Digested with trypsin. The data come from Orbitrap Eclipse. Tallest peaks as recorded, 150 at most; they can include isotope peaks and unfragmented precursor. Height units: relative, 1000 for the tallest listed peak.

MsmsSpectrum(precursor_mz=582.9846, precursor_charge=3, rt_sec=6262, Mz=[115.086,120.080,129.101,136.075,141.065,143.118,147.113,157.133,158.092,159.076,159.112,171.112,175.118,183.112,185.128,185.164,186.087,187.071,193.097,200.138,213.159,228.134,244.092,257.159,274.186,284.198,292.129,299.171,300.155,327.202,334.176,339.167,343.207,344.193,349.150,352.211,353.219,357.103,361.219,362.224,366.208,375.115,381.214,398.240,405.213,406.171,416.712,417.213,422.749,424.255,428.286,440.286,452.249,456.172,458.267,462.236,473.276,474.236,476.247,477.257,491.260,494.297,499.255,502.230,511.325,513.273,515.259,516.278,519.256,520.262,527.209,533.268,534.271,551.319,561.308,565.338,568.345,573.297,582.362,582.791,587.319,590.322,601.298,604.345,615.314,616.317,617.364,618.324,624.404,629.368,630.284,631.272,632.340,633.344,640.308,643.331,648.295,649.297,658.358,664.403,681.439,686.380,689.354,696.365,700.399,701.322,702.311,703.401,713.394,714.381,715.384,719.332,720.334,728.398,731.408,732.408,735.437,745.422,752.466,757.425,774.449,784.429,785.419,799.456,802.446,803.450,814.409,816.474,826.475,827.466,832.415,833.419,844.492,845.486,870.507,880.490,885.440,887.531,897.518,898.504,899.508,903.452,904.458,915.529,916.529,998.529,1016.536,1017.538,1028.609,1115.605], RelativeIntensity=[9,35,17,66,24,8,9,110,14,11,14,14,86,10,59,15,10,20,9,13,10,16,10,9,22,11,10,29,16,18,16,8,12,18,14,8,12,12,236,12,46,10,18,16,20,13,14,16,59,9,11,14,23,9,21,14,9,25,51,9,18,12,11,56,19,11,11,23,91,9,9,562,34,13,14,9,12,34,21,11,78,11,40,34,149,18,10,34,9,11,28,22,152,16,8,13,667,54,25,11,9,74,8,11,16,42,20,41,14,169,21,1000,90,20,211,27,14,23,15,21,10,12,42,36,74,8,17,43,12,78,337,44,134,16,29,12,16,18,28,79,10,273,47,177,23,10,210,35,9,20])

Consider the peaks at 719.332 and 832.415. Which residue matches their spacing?
With a residue mass of 113.084, leucine or isoleucine (L/I) matches the gap of 113.083.

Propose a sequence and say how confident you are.
LGYANLVLAIADGDSVR - 99%

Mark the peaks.
136.075 is Y immonium, 143.118 is a2, 157.133 is internal LA-CO, 158.092 is y1-NH3, 159.076 is internal AD-CO, 171.112 is b2, 175.118 is y1, 185.128 is internal LA, 185.164 is internal LV-CO, 186.087 is internal AN, 187.071 is internal AD, 200.138 is internal NL-CO, 213.159 is internal LV, 228.134 is internal NL, 244.092 is internal ADG, 257.159 is y2-NH3, 274.186 is y2, 284.198 is internal VLA, 292.129 is internal GYA, 299.171 is internal ANL, 300.155 is internal IAD, 327.202 is internal NLV, 334.176 is b3, 343.207 is y3-H2O, 344.193 is y3-NH3, 349.150 is internal YAN, 361.219 is y3, 362.224 is y3 isotope, 375.115 is internal DGDS, 398.240 is internal ANLV, 405.213 is b4, 406.171 is internal GYAN, 416.712 is y8++, 440.286 is internal NLVL, 462.236 is internal YANL, 476.247 is y4, 491.260 is a5, 502.230 is b5-NH3, 515.259 is y5-H2O, 519.256 is b5, 520.262 is b5 isotope, 533.268 is y5, 534.271 is y5 isotope, 604.345 is a6, 615.314 is b6-NH3, 616.317 is b6-NH3 isotope, 630.284 is y6-H2O, 631.272 is y6-NH3, 632.340 is b6, 633.344 is b6 isotope, 648.295 is y6, 649.297 is y6 isotope, 701.322 is y7-H2O, 702.311 is y7-NH3, 713.394 is b7-H2O, 714.381 is b7-NH3, 715.384 is b7-NH3 isotope, 719.332 is y7, 720.334 is y7 isotope, 731.408 is b7, 732.408 is b7 isotope, 814.409 is y8-H2O, 826.475 is b8-H2O, 827.466 is b8-NH3, 832.415 is y8, 833.419 is y8 isotope, 844.492 is b8, 885.440 is y9-H2O, 887.531 is a9, 897.518 is b9-H2O, 898.504 is b9-NH3, 899.508 is b9-NH3 isotope, 903.452 is y9, 904.458 is y9 isotope, 915.529 is b9, 916.529 is b9 isotope, 998.529 is y10-H2O, 1016.536 is y10, 1017.538 is y10 isotope, 1028.609 is b10, 1115.605 is y11

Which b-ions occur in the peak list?
b2, b3, b4, b5, b6, b7, b8, b9 and b10.

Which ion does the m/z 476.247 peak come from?
You are looking at y4 at m/z 476.247, which corresponds to the last 4 residues (DSVR), charge 1+.